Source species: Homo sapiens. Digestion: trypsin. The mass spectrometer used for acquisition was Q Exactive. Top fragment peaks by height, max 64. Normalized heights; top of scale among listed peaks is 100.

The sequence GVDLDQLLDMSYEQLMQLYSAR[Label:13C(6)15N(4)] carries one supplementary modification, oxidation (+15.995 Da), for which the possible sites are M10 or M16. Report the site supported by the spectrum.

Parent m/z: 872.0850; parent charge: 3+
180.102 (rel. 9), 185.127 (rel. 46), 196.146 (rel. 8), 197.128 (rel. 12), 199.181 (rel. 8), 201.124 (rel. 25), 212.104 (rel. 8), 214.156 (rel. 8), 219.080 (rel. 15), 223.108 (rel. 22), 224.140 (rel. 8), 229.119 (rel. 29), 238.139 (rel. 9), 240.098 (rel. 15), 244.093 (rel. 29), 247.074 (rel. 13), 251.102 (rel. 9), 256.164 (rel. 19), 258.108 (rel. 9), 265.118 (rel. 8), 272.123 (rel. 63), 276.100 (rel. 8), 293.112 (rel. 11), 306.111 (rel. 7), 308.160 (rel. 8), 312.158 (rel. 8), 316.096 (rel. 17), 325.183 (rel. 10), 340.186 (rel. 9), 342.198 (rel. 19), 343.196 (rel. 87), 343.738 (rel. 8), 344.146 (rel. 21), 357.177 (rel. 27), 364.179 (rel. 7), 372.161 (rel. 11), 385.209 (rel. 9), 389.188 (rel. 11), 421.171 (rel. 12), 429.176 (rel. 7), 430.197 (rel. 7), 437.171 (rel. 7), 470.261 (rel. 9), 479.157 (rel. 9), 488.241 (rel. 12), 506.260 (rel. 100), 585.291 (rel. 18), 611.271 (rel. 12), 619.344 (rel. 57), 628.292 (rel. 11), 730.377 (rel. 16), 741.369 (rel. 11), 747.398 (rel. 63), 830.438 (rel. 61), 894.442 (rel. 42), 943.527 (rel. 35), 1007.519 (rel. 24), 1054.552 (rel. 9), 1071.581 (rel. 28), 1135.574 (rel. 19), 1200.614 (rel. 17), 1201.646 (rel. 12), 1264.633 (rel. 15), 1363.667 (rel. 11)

The site of modification is M16; the peptide is GVDLDQLLDMSYEQLM[Oxidation]QLYSAR[Label:13C(6)15N(4)]. Compatible with y7 at 894.442, y8 at 1007.519 and y9 at 1135.574: M16. Not compatible: M10.

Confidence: confident, 99%
Explained peaks: 185.13 (y1) | 201.12 (internal-DL-CO) | 219.08 (internal-MS) | 223.11 (internal-SY-CO) | 229.12 (internal-DL) | 240.10 (internal-EQ-H2O) | 244.09 (internal-DQ) | 247.07 (internal-DM) | 251.10 (internal-SY) | 256.16 (y2) | 258.11 (internal-EQ) | 265.12 (internal-YE-CO) | 272.12 (b3) | 276.10 (internal-M[Oxidation]Q) | 293.11 (internal-YE) | 325.18 (y3-H2O) | 343.20 (y3) | 344.15 (internal-DLD) | 357.18 (internal-LDQ) | 385.21 (b4) | 389.19 (internal-QLM[Oxidation]) | 421.17 (internal-YEQ) | 470.26 (internal-LDQL) | 488.24 (y4-H2O) | 506.26 (y4) | 611.27 (b6-NH3) | 619.34 (y5) | 628.29 (b6) | 730.38 (y6-NH3) | 741.37 (b7) | 747.40 (y6) | 830.44 (y7-CH4SO) | 894.44 (y7) | 943.53 (y8-CH4SO) | 1007.52 (y8) | 1071.58 (y9-CH4SO) | 1135.57 (y9) | 1264.63 (y10)